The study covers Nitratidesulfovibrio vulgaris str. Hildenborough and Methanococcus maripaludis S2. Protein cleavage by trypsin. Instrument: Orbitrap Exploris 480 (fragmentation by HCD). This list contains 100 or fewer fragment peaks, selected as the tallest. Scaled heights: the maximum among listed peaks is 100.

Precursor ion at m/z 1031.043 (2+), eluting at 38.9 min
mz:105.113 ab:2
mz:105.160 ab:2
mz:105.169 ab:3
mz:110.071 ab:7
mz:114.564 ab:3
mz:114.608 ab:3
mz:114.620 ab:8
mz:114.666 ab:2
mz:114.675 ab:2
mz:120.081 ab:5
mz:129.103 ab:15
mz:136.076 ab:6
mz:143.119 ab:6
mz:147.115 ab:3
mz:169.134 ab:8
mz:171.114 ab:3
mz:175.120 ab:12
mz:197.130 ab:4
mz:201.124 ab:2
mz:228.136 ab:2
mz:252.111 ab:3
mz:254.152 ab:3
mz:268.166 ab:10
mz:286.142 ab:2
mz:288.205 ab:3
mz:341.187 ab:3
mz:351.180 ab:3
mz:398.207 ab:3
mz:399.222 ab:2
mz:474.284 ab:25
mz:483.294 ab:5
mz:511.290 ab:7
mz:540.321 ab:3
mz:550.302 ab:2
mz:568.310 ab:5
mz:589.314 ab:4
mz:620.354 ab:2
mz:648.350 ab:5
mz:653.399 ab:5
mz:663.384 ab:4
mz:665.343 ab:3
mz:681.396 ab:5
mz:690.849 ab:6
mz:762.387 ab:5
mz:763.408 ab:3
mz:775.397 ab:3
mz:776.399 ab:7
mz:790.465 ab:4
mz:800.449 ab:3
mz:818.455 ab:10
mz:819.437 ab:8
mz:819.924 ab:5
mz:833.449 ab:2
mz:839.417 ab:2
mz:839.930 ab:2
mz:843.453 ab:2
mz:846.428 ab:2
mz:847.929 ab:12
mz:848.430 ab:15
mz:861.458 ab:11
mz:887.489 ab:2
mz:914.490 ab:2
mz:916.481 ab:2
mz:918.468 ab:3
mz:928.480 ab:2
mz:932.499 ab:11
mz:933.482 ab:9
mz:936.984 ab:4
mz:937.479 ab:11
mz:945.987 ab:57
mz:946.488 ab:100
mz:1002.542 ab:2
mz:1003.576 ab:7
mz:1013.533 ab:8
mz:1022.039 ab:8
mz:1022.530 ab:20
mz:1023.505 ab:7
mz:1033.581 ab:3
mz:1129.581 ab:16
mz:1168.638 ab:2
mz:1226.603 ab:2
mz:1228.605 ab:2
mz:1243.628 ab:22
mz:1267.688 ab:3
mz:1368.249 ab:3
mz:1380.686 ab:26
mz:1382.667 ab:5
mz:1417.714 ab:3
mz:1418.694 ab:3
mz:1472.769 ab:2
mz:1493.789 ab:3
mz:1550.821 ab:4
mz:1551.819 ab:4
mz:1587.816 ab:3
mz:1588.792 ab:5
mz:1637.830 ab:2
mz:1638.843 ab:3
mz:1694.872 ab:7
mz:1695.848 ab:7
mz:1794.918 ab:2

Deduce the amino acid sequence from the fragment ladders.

For precursor m/z 1031.043 and charge 2+: neutral mass 2060.071 Da.

With water plus a proton (19.018) as the starting point, the y ladder from the C-terminus reads:
y1 175.120: +156.102 = R
y2 288.205: +113.085 = L/I
y3 474.284: +186.079 = W
y4 589.314: +115.030 = D
y5 775.397: +186.083 = W
y6 846.428: +71.031 = A
y? 1129.581: +283.153 = an unread stretch
y? 1243.628: +114.047 = N
y? 1380.686: +137.058 = H
y? 1493.789: +113.103 = L/I
y? 1637.830: +144.041 = a gap that fits G + S (order open)
End of the y ladder to MH+: 423.25 = an unread stretch

The b series goes from the N-terminus, and its starting value is a proton (1.007):
b2 171.114: +170.107 = a gap that fits A + V, or G + L/I (order open)
b3 268.166: +97.052 = P
b? 511.290: +243.124 = a gap that fits D + K, or R + S (order open)
b? 568.310: +57.020 = G
b? 681.396: +113.086 = L/I
b? 818.455: +137.059 = H
b? 932.499: +114.044 = N
b? 1472.769: +540.270 = an unread stretch

b 268.166 plus y 1637.830 differs from the neutral mass plus two protons by 156.09 = a gap that fits R, or G + V (order open)
b 511.290 plus y 1637.830 differs from the neutral mass plus two protons by 87.03 = S

Sequence with mass gaps: {170.107}P{156.09}SGLHN{283.153}AWDWLR. Mass does not tell L from I, so L stands for either.

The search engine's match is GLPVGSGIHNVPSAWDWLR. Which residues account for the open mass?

Gap 170.107 -> GL (170.106)
Gap 156.09 -> VG (156.090)
Gap 283.153 -> VPS (283.153)
Whole peptide: calculated 2060.059 Da, measured 2060.071.

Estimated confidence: very strong
Identified fragments: y1 = 175.12, y2 = 288.21, y3 = 474.28, y4 = 589.31, y5 = 775.40, y6 = 846.43, y9 = 1129.58, y10 = 1243.63, y11 = 1380.69, y11++ = 690.85, y12 = 1493.79, y14 = 1637.83, y15++ = 847.93, y17++ = 945.99, y18++ = 1002.54, b2 = 171.11, b3 = 268.17, b6 = 511.29, b7 = 568.31, b8 = 681.40, b9 = 818.46, b10 = 932.50, b15 = 1472.77, b16 = 1587.82, y10-NH3 = 1226.60, y15-NH3++ = 839.42, y17-H2O++ = 936.98, y17-NH3++ = 937.48, b7-H2O = 550.30, b8-H2O = 663.38, b9-H2O = 800.45, b10-H2O = 914.49, a2 = 143.12, a6 = 483.29, a7 = 540.32, a8 = 653.40, a9 = 790.47, precursor-H2O++ = 1022.04, precursor-NH3++ = 1022.53, int(PV-CO) = 169.13, int(PV) = 197.13, int(HN) = 252.11, int(PVG) = 254.15, int(HNV) = 351.18, int(NVPS) = 398.21, imm. H = 110.07, y15++ iso1 = 848.43, y17++ iso1 = 946.49, y14 iso1 = 1638.84